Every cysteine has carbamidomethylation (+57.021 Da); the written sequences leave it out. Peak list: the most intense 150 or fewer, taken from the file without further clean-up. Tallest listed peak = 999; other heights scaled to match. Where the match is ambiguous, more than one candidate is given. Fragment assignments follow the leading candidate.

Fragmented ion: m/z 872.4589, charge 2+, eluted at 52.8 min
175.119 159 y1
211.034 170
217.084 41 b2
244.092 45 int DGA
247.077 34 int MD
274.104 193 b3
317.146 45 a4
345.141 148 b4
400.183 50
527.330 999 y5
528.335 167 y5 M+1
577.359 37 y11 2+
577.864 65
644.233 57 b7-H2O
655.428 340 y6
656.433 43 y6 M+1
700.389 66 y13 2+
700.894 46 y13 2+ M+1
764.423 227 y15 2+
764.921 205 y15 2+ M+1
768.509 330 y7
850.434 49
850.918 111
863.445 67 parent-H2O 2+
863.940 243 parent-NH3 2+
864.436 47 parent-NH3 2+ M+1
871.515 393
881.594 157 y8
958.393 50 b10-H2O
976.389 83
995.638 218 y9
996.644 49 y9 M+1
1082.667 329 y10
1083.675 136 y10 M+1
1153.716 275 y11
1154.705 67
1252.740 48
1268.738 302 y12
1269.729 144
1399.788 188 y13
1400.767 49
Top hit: TDGAMDASNLLKPALAR (high)
Elemental formula: C73H126N22O25S; Bond coverage: 12 of 16; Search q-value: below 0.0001; Protein: Chaperone protein ClpB (clpB, Q57B27); Position in protein: 290-306; Taxon: Brucella abortus; Neutral mass: 1742.903 Da; Residues the ladder does not order: T1-D2, P13-A16

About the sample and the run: Sample origin: Brucella abortus. Recorded for this sample: strain: 104-M; material: cells. Cleaved with trypsin. These spectra were measured on Q Exactive.